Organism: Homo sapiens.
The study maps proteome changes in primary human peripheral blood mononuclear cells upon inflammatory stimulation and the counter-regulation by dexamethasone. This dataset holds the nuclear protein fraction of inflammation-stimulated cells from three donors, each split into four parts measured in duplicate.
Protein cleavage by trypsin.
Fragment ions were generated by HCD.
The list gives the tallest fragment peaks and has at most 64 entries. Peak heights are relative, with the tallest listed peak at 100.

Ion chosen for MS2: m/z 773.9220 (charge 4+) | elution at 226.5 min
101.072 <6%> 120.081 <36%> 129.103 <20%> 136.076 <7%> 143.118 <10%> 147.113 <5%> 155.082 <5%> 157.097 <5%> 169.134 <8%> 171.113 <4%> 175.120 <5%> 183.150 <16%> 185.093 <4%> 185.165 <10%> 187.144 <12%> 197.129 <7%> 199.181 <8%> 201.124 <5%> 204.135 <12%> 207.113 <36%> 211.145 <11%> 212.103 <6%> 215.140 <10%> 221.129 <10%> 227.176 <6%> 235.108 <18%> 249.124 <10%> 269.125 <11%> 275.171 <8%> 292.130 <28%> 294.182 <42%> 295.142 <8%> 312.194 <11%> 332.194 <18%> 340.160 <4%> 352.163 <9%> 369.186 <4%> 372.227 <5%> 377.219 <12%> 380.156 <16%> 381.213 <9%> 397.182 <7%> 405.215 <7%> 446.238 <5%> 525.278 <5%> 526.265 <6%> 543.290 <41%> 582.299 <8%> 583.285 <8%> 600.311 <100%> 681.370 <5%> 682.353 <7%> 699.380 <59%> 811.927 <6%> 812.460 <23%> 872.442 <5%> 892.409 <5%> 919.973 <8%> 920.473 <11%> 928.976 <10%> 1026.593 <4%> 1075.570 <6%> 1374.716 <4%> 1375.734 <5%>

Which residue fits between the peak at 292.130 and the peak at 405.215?
For a gap of 113.085, the match is leucine or isoleucine (L/I), with residue mass 113.084.

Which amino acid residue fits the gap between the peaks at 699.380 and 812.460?
Between the peaks lies a gap of 113.080, matching leucine or isoleucine (L/I), for which the residue mass is 113.084.

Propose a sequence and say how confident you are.
SFGIEDKDKQIITFFSPLTILVGPNGAGK
Confidence in the match: 99%

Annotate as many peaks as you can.
101.072 imm Q
120.081 imm F
129.103 y1-H2O
143.118 internal-GI-CO
147.113 y1
155.082 internal-GP
157.097 internal-VG
171.113 internal-GI
183.150 internal-PL-CO
185.093 internal-SP
187.144 internal-IT-CO
197.129 internal-IT-H2O
199.181 internal-II-CO
204.135 y2
207.113 a2
211.145 internal-PL
212.103 internal-PN
215.140 internal-IT
221.129 internal-TF-CO
227.176 internal-II
235.108 b2
249.124 internal-TF
269.125 internal-GPN
275.171 y3
292.130 b3
294.182 internal-PLT-H2O
312.194 internal-PLT
332.194 y4
340.160 internal-PNGA
372.227 internal-KDK
377.219 a4
397.182 internal-PNGAG
405.215 b4
446.238 y5
526.265 y6-NH3
543.290 y6
583.285 y7-NH3
600.311 y7
682.353 y8-NH3
699.380 y8
811.927 b14 2+
812.460 y9
892.409 b8
919.973 b16-H2O 2+
920.473 b16-H2O 2+ isotope
928.976 b16 2+
1026.593 y11
1075.570 b19-H2O 2+

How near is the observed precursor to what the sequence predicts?
theoretical_mz=773.9221; error=-0.2 ppm.

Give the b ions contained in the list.
b2, b3, b4, b8, b14 and b16.